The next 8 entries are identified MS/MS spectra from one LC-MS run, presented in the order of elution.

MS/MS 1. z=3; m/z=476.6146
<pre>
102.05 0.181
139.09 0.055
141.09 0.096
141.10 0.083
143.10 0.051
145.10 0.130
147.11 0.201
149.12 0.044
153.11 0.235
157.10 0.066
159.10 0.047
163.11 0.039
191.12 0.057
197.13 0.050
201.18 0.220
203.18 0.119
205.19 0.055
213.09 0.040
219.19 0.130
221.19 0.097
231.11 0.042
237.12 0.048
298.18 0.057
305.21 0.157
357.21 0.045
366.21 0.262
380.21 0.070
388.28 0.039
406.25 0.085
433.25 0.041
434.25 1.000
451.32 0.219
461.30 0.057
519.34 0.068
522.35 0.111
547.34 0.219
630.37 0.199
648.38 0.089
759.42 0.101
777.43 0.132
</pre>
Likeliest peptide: (itraq8)-EITEEAK(itraq8) (prob. 90%)
Monoisotopic mass: 1426.8129 Da | Error: +6.4 ppm | Backbone bonds with an ion: 6 of 6 | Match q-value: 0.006
Matched peaks:
<pre>
102.05 0.181 "immonium E"
139.09 0.055 "?"
141.09 0.096 "?"
141.10 0.083 "?"
143.10 0.051 "?"
145.10 0.130 "?"
147.11 0.201 "?"
149.12 0.044 "?"
153.11 0.235 "?"
157.10 0.066 "?"
159.10 0.047 "?"
163.11 0.039 "?"
191.12 0.057 "?"
197.13 0.050 "?"
201.18 0.220 "?"
203.18 0.119 "?"
205.19 0.055 "?"
213.09 0.040 "?"
219.19 0.130 "?"
221.19 0.097 "?"
231.11 0.042 "?"
237.12 0.048 "?"
298.18 0.057 "?"
305.21 0.157 "intact tag"
357.21 0.045 "?"
366.21 0.262 "?"
380.21 0.070 "?"
388.28 0.039 "?"
406.25 0.085 "?"
433.25 0.041 "?"
434.25 1.000 "b1"
451.32 0.219 "y1"
461.30 0.057 "?"
519.34 0.068 "a2"
522.35 0.111 "y2"
547.34 0.219 "b2"
630.37 0.199 "b3-H2O"
648.38 0.089 "b3"
759.42 0.101 "b4-H2O"
777.43 0.132 "b4"
</pre>

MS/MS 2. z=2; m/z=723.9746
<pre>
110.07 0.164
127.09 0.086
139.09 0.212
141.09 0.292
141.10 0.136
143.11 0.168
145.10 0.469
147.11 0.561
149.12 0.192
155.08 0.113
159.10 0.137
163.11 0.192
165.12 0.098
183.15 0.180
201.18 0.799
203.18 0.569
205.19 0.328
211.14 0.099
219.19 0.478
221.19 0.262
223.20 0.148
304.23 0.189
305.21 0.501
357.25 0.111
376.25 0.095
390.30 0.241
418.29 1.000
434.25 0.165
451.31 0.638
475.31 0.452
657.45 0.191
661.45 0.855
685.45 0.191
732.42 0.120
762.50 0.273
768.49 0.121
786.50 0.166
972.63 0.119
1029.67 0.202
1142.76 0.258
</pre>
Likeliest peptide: (itraq8)-IGPITPLK(itraq8) (prob. 98%)
Monoisotopic mass: 1445.9431 Da | Error: -5.8 ppm | Backbone bonds with an ion: 5 of 7 | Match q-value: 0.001
Matched peaks:
<pre>
110.07 0.164 "?"
127.09 0.086 "?"
139.09 0.212 "?"
141.09 0.292 "?"
141.10 0.136 "?"
143.11 0.168 "?"
145.10 0.469 "?"
147.11 0.561 "?"
149.12 0.192 "?"
155.08 0.113 "?"
159.10 0.137 "?"
163.11 0.192 "?"
165.12 0.098 "?"
183.15 0.180 "?"
201.18 0.799 "?"
203.18 0.569 "?"
205.19 0.328 "?"
211.14 0.099 "?"
219.19 0.478 "?"
221.19 0.262 "?"
223.20 0.148 "?"
304.23 0.189 "?"
305.21 0.501 "intact tag"
357.25 0.111 "?"
376.25 0.095 "?"
390.30 0.241 "a1"
418.29 1.000 "b1"
434.25 0.165 "?"
451.31 0.638 "y1"
475.31 0.452 "b2"
657.45 0.191 "a4"
661.45 0.855 "y3"
685.45 0.191 "b4"
732.42 0.120 "?"
762.50 0.273 "y4"
768.49 0.121 "b5-H2O"
786.50 0.166 "b5"
972.63 0.119 "y6"
1029.67 0.202 "y7"
1142.76 0.258 "?"
</pre>

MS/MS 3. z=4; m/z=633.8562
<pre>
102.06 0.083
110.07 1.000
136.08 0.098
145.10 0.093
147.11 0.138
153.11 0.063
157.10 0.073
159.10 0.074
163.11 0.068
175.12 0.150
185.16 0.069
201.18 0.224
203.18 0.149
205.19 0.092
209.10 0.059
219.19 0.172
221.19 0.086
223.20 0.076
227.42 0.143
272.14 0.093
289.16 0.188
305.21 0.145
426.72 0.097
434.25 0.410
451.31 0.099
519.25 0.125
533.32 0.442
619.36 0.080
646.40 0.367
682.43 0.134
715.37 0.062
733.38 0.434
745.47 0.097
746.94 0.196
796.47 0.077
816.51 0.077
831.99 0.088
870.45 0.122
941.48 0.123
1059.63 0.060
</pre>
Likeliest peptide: (itraq8)-EVIVAK(itraq8)DEVAHTLTENR (prob. 99%)
Monoisotopic mass: 2531.4169 Da | Error: -8.4 ppm | Backbone bonds with an ion: 13 of 16 | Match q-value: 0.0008
Matched peaks:
<pre>
102.06 0.083 "immonium E"
110.07 1.000 "immonium H"
136.08 0.098 "?"
145.10 0.093 "?"
147.11 0.138 "?"
153.11 0.063 "?"
157.10 0.073 "?"
159.10 0.074 "?"
163.11 0.068 "?"
175.12 0.150 "y1"
185.16 0.069 "?"
201.18 0.224 "?"
203.18 0.149 "?"
205.19 0.092 "?"
209.10 0.059 "internal AH"
219.19 0.172 "?"
221.19 0.086 "?"
223.20 0.076 "?"
227.42 0.143 "?"
272.14 0.093 "y2-NH3"
289.16 0.188 "y2"
305.21 0.145 "?"
426.72 0.097 "y7-H2O(2+)"
434.25 0.410 "b1"
451.31 0.099 "?"
519.25 0.125 "y4"
533.32 0.442 "b2"
619.36 0.080 "?"
646.40 0.367 "b3"
682.43 0.134 "b7(2+)"
715.37 0.062 "y6-H2O"
733.38 0.434 "y6"
745.47 0.097 "b4"
746.94 0.196 "b8(2+)"
796.47 0.077 "b9(2+)"
816.51 0.077 "b5"
831.99 0.088 "b10(2+)"
870.45 0.122 "y7"
941.48 0.123 "y8"
1059.63 0.060 "?"
</pre>

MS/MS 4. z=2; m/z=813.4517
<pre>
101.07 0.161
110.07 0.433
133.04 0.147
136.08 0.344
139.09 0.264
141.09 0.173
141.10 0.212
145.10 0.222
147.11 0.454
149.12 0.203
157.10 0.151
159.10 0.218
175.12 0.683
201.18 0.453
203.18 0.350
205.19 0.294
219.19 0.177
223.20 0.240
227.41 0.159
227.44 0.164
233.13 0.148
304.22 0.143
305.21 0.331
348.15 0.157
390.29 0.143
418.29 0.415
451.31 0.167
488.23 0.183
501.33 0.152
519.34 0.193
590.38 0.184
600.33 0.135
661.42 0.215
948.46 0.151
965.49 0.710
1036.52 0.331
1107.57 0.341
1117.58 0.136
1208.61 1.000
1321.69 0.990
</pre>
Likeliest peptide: (itraq8)-ITAAPYSLC(cam)GLR (prob. 90%)
Monoisotopic mass: 1624.8914 Da | Error: -1.5 ppm | Backbone bonds with an ion: 5 of 11 | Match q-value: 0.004
Matched peaks:
<pre>
101.07 0.161 "?"
110.07 0.433 "?"
133.04 0.147 "immonium C(cam)"
136.08 0.344 "immonium Y"
139.09 0.264 "?"
141.09 0.173 "?"
141.10 0.212 "?"
145.10 0.222 "?"
147.11 0.454 "?"
149.12 0.203 "?"
157.10 0.151 "?"
159.10 0.218 "?"
175.12 0.683 "y1"
201.18 0.453 "?"
203.18 0.350 "?"
205.19 0.294 "?"
219.19 0.177 "?"
223.20 0.240 "?"
227.41 0.159 "?"
227.44 0.164 "?"
233.13 0.148 "?"
304.22 0.143 "?"
305.21 0.331 "?"
348.15 0.157 "internal PYS"
390.29 0.143 "a1"
418.29 0.415 "b1"
451.31 0.167 "?"
488.23 0.183 "y4-NH3"
501.33 0.152 "b2-H2O"
519.34 0.193 "b2"
590.38 0.184 "b3"
600.33 0.135 "?"
661.42 0.215 "b4"
948.46 0.151 "y8-NH3"
965.49 0.710 "y8"
1036.52 0.331 "y9"
1107.57 0.341 "y10"
1117.58 0.136 "?"
1208.61 1.000 "y11"
1321.69 0.990 "?"
</pre>

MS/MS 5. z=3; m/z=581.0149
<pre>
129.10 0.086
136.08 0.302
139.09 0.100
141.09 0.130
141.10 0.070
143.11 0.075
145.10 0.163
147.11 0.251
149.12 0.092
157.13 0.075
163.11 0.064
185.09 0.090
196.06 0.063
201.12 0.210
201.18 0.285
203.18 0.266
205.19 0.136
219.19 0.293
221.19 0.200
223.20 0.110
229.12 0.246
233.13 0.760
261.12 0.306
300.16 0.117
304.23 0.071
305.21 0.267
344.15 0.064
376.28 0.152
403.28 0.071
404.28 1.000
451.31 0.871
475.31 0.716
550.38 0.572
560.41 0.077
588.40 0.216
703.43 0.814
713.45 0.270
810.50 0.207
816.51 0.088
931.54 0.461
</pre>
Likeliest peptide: (itraq8)-VALDLDPYVK(itraq8) (prob. 99%)
Monoisotopic mass: 1740.0283 Da | Error: -3.1 ppm | Backbone bonds with an ion: 9 of 9 | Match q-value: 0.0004
Matched peaks:
<pre>
129.10 0.086 "?"
136.08 0.302 "immonium Y"
139.09 0.100 "?"
141.09 0.130 "?"
141.10 0.070 "?"
143.11 0.075 "?"
145.10 0.163 "?"
147.11 0.251 "?"
149.12 0.092 "?"
157.13 0.075 "?"
163.11 0.064 "?"
185.09 0.090 "?"
196.06 0.063 "?"
201.12 0.210 "internal LD-CO"
201.18 0.285 "?"
203.18 0.266 "?"
205.19 0.136 "?"
219.19 0.293 "?"
221.19 0.200 "?"
223.20 0.110 "?"
229.12 0.246 "internal LD"
233.13 0.760 "internal PY-CO"
261.12 0.306 "internal PY"
300.16 0.117 "?"
304.23 0.071 "?"
305.21 0.267 "intact tag"
344.15 0.064 "?"
376.28 0.152 "a1"
403.28 0.071 "?"
404.28 1.000 "b1"
451.31 0.871 "y1"
475.31 0.716 "b2"
550.38 0.572 "y2"
560.41 0.077 "a3"
588.40 0.216 "b3"
703.43 0.814 "b4"
713.45 0.270 "y3"
810.50 0.207 "y4"
816.51 0.088 "b5"
931.54 0.461 "b6"
</pre>

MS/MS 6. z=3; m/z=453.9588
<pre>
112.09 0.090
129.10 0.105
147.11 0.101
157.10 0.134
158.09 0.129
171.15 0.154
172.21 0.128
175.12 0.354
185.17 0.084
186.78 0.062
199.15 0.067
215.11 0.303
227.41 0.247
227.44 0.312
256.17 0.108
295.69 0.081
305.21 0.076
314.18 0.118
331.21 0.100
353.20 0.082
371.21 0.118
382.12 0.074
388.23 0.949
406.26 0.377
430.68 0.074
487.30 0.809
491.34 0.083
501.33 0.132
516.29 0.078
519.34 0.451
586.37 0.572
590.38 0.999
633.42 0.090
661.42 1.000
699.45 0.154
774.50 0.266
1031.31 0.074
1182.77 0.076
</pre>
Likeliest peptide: (itraq8)-TLAAIVVGVGR (prob. 99%)
Monoisotopic mass: 1358.8552 Da | Error: -0.5 ppm | Backbone bonds with an ion: 9 of 10 | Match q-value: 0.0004
Matched peaks:
<pre>
112.09 0.090 "immonium R-NH3"
129.10 0.105 "internal VG-CO"
147.11 0.101 "?"
157.10 0.134 "internal VG"
158.09 0.129 "y1-NH3"
171.15 0.154 "?"
172.21 0.128 "?"
175.12 0.354 "y1"
185.17 0.084 "?"
186.78 0.062 "?"
199.15 0.067 "?"
215.11 0.303 "y2-NH3"
227.41 0.247 "?"
227.44 0.312 "?"
256.17 0.108 "internal LAA"
295.69 0.081 "?"
305.21 0.076 "?"
314.18 0.118 "y3-NH3"
331.21 0.100 "y3"
353.20 0.082 "?"
371.21 0.118 "y4-NH3"
382.12 0.074 "?"
388.23 0.949 "y4"
406.26 0.377 "b1"
430.68 0.074 "?"
487.30 0.809 "y5"
491.34 0.083 "a2"
501.33 0.132 "b2-H2O"
516.29 0.078 "?"
519.34 0.451 "b2"
586.37 0.572 "y6"
590.38 0.999 "b3"
633.42 0.090 "a4"
661.42 1.000 "b4"
699.45 0.154 "y7"
774.50 0.266 "b5"
1031.31 0.074 "?"
1182.77 0.076 "?"
</pre>

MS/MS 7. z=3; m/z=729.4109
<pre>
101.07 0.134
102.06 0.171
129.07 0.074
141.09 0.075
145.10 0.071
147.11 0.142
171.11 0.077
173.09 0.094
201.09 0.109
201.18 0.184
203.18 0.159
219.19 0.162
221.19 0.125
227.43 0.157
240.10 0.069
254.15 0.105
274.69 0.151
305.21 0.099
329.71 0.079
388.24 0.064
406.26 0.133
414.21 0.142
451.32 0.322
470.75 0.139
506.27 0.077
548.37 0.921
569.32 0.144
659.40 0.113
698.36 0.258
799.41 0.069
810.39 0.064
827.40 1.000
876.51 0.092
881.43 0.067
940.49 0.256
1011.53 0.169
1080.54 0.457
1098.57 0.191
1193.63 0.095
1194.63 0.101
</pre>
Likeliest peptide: (itraq8)-TYEEIASLVAEQPK(itraq8) (prob. 99%)
Monoisotopic mass: 2185.2092 Da | Error: +0.8 ppm | Backbone bonds with an ion: 9 of 13 | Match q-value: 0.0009
Matched peaks:
<pre>
101.07 0.134 "immonium Q"
102.06 0.171 "immonium E"
129.07 0.074 "?"
141.09 0.075 "?"
145.10 0.071 "?"
147.11 0.142 "?"
171.11 0.077 "internal VA"
173.09 0.094 "internal AE-CO"
201.09 0.109 "internal AE"
201.18 0.184 "?"
203.18 0.159 "?"
219.19 0.162 "?"
221.19 0.125 "?"
227.43 0.157 "?"
240.10 0.069 "?"
254.15 0.105 "?"
274.69 0.151 "y2(2+)"
305.21 0.099 "intact tag"
329.71 0.079 "?"
388.24 0.064 "?"
406.26 0.133 "b1"
414.21 0.142 "?"
451.32 0.322 "y1"
470.75 0.139 "?"
506.27 0.077 "?"
548.37 0.921 "y2"
569.32 0.144 "b2"
659.40 0.113 "y3-NH3"
698.36 0.258 "b3"
799.41 0.069 "a4"
810.39 0.064 "?"
827.40 1.000 "b4"
876.51 0.092 "y5"
881.43 0.067 "?"
940.49 0.256 "b5"
1011.53 0.169 "b6"
1080.54 0.457 "b7-H2O"
1098.57 0.191 "?"
1193.63 0.095 "b8-H2O"
1194.63 0.101 "b8-H2O isotope"
</pre>

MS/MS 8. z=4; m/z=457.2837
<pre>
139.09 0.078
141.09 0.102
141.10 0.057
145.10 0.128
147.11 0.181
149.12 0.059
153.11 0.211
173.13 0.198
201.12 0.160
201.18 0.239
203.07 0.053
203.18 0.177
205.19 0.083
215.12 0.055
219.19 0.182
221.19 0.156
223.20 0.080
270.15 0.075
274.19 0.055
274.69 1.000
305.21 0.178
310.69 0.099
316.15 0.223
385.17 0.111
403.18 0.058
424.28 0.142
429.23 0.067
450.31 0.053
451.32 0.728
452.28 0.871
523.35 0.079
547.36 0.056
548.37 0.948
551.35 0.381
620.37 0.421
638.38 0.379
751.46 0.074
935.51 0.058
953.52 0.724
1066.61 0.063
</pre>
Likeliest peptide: (itraq8)-FVSISDLLVPK(itraq8) (prob. 99%)
Monoisotopic mass: 1825.1174 Da | Error: -6.4 ppm | Backbone bonds with an ion: 8 of 10 | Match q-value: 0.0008
Matched peaks:
<pre>
139.09 0.078 "?"
141.09 0.102 "?"
141.10 0.057 "?"
145.10 0.128 "?"
147.11 0.181 "?"
149.12 0.059 "?"
153.11 0.211 "?"
173.13 0.198 "internal SI-CO"
201.12 0.160 "internal SI"
201.18 0.239 "?"
203.07 0.053 "internal SD"
203.18 0.177 "?"
205.19 0.083 "?"
215.12 0.055 "?"
219.19 0.182 "?"
221.19 0.156 "?"
223.20 0.080 "?"
270.15 0.075 "?"
274.19 0.055 "?"
274.69 1.000 "y2(2+)"
305.21 0.178 "intact tag"
310.69 0.099 "?"
316.15 0.223 "internal ISD"
385.17 0.111 "?"
403.18 0.058 "internal SISD"
424.28 0.142 "a1"
429.23 0.067 "internal ISDL"
450.31 0.053 "?"
451.32 0.728 "y1"
452.28 0.871 "b1"
523.35 0.079 "a2"
547.36 0.056 "?"
548.37 0.948 "y2"
551.35 0.381 "b2"
620.37 0.421 "b3-H2O"
638.38 0.379 "b3"
751.46 0.074 "b4"
935.51 0.058 "b6-H2O"
953.52 0.724 "b6"
1066.61 0.063 "b7"
</pre>

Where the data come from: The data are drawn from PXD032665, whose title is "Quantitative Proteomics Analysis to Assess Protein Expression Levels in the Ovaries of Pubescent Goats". The material is from Capra hircus. The sample: strain: Anhui white goat; material: ovary; itraq mix: prepubertal and pubertal ovaries. The digest was prepared with trypsin. Measurements were performed with Q Exactive HF as the instrument.